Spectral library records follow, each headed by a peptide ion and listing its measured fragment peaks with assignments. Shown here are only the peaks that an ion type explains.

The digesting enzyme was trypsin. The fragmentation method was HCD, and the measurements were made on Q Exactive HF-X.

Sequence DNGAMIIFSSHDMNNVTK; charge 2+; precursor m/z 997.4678
120.082 -> 0.23 "imm(F)"
129.104 -> 0.22 "y1-18"
147.115 -> 0.29 "y1"
230.079 -> 0.18 "b2"
243.113 -> 0.15 "internal NGA"
248.163 -> 0.61 "y2"
287.102 -> 0.68 "b3"
341.113 -> 0.34 "b4-17"
358.139 -> 1.00 "b4"
472.156 -> 0.60 "b5-17"
489.182 -> 0.78 "b5"
574.270 -> 0.18 "a6"
585.240 -> 0.60 "b6-17"
602.266 -> 0.52 "b6"
697.342 -> 0.21 "b7-18"
698.320 -> 0.16 "b7-17"
706.360 -> 0.24 "y6"
715.351 -> 0.17 "b7"
753.385 -> 0.18 "y13^2"
818.908 -> 0.18 "y14^2"
958.449 -> 0.26 "y8"
988.966 -> 0.23 "p-17^2"
1045.492 -> 0.31 "y9"
1132.515 -> 0.59 "y10"
1279.590 -> 0.96 "y11"
1392.674 -> 0.84 "y12"
1505.759 -> 0.28 "y13"
1506.755 -> 0.30 "y13+i"
Match probability: 99%

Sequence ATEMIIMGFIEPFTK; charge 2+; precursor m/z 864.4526
129.104 -> 0.13 "y1-18"
173.095 -> 0.15 "b2"
284.129 -> 0.38 "b3-18"
302.139 -> 0.37 "b3"
433.183 -> 0.33 "b4"
492.287 -> 1.00 "y4"
546.264 -> 0.38 "b5"
621.328 -> 0.17 "y5"
734.411 -> 0.13 "y6"
938.508 -> 0.70 "y8"
1069.557 -> 0.31 "y9"
1182.633 -> 0.60 "y10"
1295.736 -> 0.19 "y11"
Match probability: 99%

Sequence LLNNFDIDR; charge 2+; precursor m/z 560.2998
120.082 -> 1.00 "imm(F)"
158.094 -> 0.06 "y1-17"
175.121 -> 0.15 "y1"
199.183 -> 0.50 "a2"
227.178 -> 0.15 "b2"
234.127 -> 0.08 "internal NF-28"
262.122 -> 0.43 "internal NF"
290.149 -> 0.06 "y2"
403.235 -> 0.13 "y3"
518.263 -> 0.16 "y4"
665.333 -> 0.13 "y5"
779.377 -> 0.15 "y6"
876.394 -> 0.12 "y7-17"
893.421 -> 0.53 "y7"
1006.505 -> 0.09 "y8"
Match probability: 99%